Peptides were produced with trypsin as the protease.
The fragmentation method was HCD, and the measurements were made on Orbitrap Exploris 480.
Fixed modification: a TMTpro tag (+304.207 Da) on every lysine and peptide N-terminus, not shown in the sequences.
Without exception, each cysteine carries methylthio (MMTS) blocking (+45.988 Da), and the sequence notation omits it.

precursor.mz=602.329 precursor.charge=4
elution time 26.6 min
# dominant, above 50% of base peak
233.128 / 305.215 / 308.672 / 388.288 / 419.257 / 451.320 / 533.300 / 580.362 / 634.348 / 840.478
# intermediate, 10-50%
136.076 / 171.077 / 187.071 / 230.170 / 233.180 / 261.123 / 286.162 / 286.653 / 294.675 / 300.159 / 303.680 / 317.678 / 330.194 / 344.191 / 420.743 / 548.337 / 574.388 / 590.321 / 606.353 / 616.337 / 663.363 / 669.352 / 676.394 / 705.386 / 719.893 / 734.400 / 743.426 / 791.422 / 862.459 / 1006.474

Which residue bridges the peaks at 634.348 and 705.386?
Gap 71.038: alanine (A), residue mass 71.037.

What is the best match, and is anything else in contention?
NNTAADDKQPYEK
Reliability: almost certain

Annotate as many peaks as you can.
[(451.320, "y1"), (580.362, "y2"), (743.426, "y3"), (840.478, "y4"), (420.743, "y4++"), (663.363, "y12+++"), (419.257, "b1"), (533.300, "b2"), (634.348, "b3"), (705.386, "b4"), (1006.474, "b7"), (719.893, "b8++"), (616.337, "b3-H2O"), (606.353, "a3"), (187.071, "int AD"), (233.128, "int PY-CO"), (261.123, "int PY"), (548.337, "int DK"), (676.394, "int DKQ"), (734.400, "int ADDK"), (791.422, "int DDKQ"), (136.076, "immonium Y"), (305.215, "tag ion")]

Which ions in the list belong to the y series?
y1, y2, y3, y4 and y12.

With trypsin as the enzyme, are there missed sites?
1 found, after K8.